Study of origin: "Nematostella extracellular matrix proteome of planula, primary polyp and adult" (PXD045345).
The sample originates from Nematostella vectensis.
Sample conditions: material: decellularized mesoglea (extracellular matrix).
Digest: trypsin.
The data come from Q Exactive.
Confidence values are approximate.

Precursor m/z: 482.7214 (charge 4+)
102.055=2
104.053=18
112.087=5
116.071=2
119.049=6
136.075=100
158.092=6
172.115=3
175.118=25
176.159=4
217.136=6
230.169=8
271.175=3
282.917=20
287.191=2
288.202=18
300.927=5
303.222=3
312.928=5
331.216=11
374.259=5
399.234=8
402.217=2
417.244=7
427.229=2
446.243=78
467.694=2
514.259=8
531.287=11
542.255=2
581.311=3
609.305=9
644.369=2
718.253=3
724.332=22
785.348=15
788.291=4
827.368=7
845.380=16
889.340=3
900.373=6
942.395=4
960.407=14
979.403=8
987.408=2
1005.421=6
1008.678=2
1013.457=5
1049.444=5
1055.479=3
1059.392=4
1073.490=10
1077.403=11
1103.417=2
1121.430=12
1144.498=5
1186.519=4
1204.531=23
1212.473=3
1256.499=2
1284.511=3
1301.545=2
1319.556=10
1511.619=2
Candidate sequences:
#1 [+229.1629]-TDYDMIDYLNELR and a calcium ion in place of two protons (+37.947 Da), position not fixed by the fragments - high
Source protein: Importin N-terminal domain-containing protein (NEMVEDRAFT_v1g182805, A7RWP4) | Protein's organism: Nematostella vectensis
Peaks accounted for:
* 102.06 = immonium E
* 104.05 = immonium M
* 112.09 = immonium R-NH3
* 136.08 = immonium Y
* 158.09 = y1-NH3
* 175.12 = y1
* 230.17 = whole tag
* 271.18 = y2-NH3
* 288.20 = y2
* 303.22 = a1
* 331.22 = b1
* 399.23 = y3-H2O
* 417.24 = y3
* 446.24 = b2
* 514.26 = y4-NH3
* 531.29 = y4
* 581.31 = a3
* 609.31 = b3
* 644.37 = y5
* 724.33 = b4
* 942.40 = y7-H2O
* 960.41 = y7
* 1055.48 = y8-H2O
* 1073.49 = y8
* 1103.42 = b7-H2O
* 1121.43 = b7
* 1186.52 = y9-H2O
* 1204.53 = y9
* 1301.55 = y10-H2O
* 1319.56 = y10
* 1511.62 = b10